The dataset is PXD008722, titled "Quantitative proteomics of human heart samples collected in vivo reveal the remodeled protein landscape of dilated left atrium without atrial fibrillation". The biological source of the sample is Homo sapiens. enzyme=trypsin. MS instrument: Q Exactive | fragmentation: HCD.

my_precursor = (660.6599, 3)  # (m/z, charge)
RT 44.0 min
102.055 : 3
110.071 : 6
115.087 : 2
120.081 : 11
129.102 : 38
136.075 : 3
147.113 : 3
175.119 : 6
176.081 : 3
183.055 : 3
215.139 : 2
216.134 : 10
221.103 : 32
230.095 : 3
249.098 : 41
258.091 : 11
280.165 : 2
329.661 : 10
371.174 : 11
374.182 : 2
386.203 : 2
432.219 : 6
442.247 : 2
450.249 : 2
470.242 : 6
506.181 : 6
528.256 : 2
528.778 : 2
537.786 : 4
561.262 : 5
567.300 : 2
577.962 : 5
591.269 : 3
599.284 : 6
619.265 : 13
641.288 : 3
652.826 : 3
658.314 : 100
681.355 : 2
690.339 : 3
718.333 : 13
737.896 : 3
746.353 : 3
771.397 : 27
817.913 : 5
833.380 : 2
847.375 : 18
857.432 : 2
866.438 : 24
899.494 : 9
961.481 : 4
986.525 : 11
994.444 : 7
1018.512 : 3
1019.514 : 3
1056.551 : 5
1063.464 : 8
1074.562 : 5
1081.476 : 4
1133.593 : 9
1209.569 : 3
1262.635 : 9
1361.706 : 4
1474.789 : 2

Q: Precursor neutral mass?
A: 1978.958 Da, which is the difference m/z − 1.00728 multiplied by 3.

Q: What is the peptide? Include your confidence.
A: (-17.03)-QHPC(+57.02)LVEFSKLPEQER
Assignment confidence: 99%

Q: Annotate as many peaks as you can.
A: Imm-E 102.055, Imm-H 110.071, Imm-F 120.081, y1 175.119, internal-SK 216.134, a2 221.103, internal-PC(+57.02)-CO 230.095, b2 249.098, internal-PC(+57.02) 258.091, y5++ 329.661, internal-PC(+57.02)L 371.174, y6++ 386.203, y3 432.219, y7++ 450.249, internal-PC(+57.02)LV 470.242, b4 506.181, y4 561.262, y9++ 567.300, y14+++ 577.962, a5 591.269, internal-PC(+57.02)LVE 599.284, b5 619.265, y5-NH3 641.288, b11-H2O++ 652.826, y5 658.314, y11++ 681.355, a6 690.339, b6 718.333, y12++ 737.896, internal-PC(+57.02)LVEF 746.353, y6 771.397, y13++ 817.913, b7 847.375, y14-H2O++ 857.432, y14++ 866.438, y7 899.494, y8 986.525, b8 994.444, b9-H2O 1063.464, b9 1081.476, y9 1133.593, b10 1209.569, y10 1262.635, y11 1361.706, y12 1474.789